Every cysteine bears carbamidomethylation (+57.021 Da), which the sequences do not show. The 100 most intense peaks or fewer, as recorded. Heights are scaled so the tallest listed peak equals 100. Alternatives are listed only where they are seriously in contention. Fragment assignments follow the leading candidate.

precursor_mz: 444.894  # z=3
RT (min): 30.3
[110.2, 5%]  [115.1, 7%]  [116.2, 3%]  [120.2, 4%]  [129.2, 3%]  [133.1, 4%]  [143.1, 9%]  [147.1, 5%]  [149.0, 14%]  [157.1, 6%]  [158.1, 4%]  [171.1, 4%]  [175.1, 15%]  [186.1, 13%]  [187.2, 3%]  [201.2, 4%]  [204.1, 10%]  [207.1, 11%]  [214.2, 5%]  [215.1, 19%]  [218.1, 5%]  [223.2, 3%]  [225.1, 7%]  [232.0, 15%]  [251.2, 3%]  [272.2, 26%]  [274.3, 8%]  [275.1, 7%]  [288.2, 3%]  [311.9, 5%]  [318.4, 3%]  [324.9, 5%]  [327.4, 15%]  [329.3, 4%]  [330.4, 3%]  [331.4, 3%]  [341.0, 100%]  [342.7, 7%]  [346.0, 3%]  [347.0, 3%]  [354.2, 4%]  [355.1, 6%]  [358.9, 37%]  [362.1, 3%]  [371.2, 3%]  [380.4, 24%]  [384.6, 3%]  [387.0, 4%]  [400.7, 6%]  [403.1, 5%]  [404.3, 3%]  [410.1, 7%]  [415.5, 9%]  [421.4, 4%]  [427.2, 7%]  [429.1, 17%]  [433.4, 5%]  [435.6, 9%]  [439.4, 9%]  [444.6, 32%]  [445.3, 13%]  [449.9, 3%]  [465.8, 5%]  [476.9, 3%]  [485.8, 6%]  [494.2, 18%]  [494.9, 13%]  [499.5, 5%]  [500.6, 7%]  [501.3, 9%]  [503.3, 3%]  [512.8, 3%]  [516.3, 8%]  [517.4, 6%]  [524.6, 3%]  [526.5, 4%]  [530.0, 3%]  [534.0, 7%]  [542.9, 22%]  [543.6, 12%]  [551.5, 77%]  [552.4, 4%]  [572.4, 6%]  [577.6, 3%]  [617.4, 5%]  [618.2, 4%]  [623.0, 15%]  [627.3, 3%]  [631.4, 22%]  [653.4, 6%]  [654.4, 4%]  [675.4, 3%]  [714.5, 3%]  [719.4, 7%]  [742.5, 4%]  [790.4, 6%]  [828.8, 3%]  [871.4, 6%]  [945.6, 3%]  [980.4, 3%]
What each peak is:
175.1 → y1 +R
543.6 → y4 +VLR
272.2 → y4^2
380.4 → y6^2 +TD
494.2 → y8^2 +VE
551.5 → y9^2 +N
631.4 → y10^2 +C
232.0 → b2 +AC
675.4 → b6
790.4 → b7 +D
204.1 → a2
Candidate: ACNVETDVLRR
Assignment confidence: confident, 99%
Competing matches: -
Monoisotopic mass: 1331.6616 Da
Species: Methylorubrum extorquens
Order not shown by the fragments: V4-E5, V8-R10

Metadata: Organism(s): Methylorubrum extorquens PA1. Sample details: strain: PA1; material: bacterial cells. Cleaved with trypsin. MS/MS on Orbitrap Fusion, fragmentation by HCD. Expect fragment mass errors of up to 0.5 m/z.